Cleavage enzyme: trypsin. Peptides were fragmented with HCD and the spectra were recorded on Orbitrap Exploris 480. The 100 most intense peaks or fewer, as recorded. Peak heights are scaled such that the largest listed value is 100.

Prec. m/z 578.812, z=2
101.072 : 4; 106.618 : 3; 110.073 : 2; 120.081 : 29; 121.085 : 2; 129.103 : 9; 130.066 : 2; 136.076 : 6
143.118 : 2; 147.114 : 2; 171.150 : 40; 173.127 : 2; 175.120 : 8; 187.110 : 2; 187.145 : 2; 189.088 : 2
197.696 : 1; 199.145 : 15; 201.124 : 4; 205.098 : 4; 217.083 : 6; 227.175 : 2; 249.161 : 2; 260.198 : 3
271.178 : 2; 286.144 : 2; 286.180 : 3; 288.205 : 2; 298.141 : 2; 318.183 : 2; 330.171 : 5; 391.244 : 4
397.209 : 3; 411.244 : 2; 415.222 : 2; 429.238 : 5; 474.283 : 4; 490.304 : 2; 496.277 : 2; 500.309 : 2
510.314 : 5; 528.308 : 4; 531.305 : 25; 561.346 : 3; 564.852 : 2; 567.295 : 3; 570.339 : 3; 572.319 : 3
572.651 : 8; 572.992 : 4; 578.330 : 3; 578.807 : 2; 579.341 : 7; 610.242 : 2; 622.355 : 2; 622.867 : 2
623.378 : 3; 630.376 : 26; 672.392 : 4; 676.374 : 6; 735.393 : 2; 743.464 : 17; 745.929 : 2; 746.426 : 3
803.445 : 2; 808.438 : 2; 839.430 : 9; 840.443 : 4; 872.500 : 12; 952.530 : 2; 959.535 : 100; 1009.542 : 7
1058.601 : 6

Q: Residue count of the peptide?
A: 10 residues long.

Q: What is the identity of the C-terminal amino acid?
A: Lysine [K].

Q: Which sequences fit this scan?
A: FGLYDAVMLK
Match confidence: 99%

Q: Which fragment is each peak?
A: 120.081 -> imm. F, 839.430 -> y7, 129.103 -> y1-H2O, 1009.542 -> y9, 676.374 -> y6, 136.076 -> imm. Y, 205.098 -> b2, 391.244 -> y3, 260.198 -> y2, 561.346 -> y5, 952.530 -> y8, 318.183 -> b3, 147.114 -> y1, 121.085 -> imm. F 13C, 578.807 -> precursor²⁺, 490.304 -> y4, 496.277 -> y9-H2O²⁺
Further peaks fit a co-eluting peptide: VVSELVGWLR, charge 2, m/z 579.34; its peaks: 175.120 -> y1, 199.145 -> b2, 286.180 -> b3, 288.205 -> y2, 415.222 -> b4, 474.283 -> y3, 528.308 -> b5, 531.305 -> y4, 630.376 -> y5, 743.464 -> y6, 872.500 -> y7, 959.535 -> y8, 1058.601 -> y9